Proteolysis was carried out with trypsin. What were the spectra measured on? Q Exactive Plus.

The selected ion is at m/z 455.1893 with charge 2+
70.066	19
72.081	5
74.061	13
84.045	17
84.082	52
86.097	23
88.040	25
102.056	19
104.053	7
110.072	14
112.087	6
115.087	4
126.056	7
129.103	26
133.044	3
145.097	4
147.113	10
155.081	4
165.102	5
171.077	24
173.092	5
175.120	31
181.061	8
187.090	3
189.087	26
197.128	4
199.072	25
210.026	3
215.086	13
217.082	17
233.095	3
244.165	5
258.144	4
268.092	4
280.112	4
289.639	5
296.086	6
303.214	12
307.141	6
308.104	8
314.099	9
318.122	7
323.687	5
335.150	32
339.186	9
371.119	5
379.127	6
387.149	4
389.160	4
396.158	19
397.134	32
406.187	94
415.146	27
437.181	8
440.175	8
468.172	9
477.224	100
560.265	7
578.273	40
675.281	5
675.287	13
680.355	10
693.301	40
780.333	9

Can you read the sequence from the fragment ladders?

Converting the precursor at m/z 455.1893 (2+) to neutral mass gives 908.364 Da.

Beginning at water plus a proton (19.018), read the y ions from the C-terminus:
y1 175.120: +156.102 = R
y2 335.150: +160.030 = C(+57.02)
y3 406.187: +71.037 = A
y4 477.224: +71.037 = A
y5 578.273: +101.049 = T
y6 693.301: +115.028 = D
y7 780.333: +87.032 = S
MH+ exceeds the last y ion by 129.04, corresponding to E

Peptide: ESDTAAC(+57.02)R | calculated mass: 908.366 Da.

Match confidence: 0.99
Ions assigned:
- 74.061: T immonium
- 84.045: E-18 immonium
- 88.040: D immonium
- 102.056: a_1
- 112.087: R-17 immonium
- 133.044: C(cam) immonium
- 145.097: TA-28 internal
- 155.081: TA-18 internal
- 173.092: TA internal
- 175.120: y_1
- 189.087: a_2
- 199.072: b_2-18
- 217.082: b_2
- 289.639: y_5^2
- 314.099: b_3-18
- 318.122: y_2-17
- 335.150: y_2
- 389.160: y_3-17
- 406.187: y_3
- 415.146: b_4-18
- 477.224: y_4
- 560.265: y_5-18
- 578.273: y_5
- 675.287: y_6-18
- 693.301: y_6
- 780.333: y_7